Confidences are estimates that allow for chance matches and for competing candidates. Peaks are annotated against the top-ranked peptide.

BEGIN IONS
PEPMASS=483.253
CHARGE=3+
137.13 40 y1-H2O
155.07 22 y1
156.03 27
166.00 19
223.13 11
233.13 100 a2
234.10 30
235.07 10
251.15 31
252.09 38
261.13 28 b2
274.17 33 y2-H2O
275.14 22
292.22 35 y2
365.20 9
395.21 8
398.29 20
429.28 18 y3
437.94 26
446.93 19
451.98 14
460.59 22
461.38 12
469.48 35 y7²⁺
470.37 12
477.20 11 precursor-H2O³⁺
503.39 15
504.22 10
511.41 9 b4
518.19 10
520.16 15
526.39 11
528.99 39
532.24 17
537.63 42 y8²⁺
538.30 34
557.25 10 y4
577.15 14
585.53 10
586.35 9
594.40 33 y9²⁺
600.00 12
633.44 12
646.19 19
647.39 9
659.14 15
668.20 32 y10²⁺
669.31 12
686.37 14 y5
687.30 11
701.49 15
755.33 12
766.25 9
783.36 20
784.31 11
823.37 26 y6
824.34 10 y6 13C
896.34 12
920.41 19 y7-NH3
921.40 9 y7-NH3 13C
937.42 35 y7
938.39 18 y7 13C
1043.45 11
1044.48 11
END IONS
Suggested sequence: LFIHNHEQHHK[Label:13C(6)15N(2)] - very high
PTMs: a heavy SILAC label on K11
Chemical formula: C59[13C]6H94N20[15N]2O16
Monoisotopic mass: 1446.7360 Da
Cleavages seen: 10 of 10
Protein's organism: Homo sapiens
Neutral mass: 1446.737 Da
Order not shown by the fragments: none

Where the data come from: The origin of the sample is Homo sapiens. Mass spectrometer used: Orbitrap Fusion. Fragment masses are of low resolution, good to about 0.5 m/z.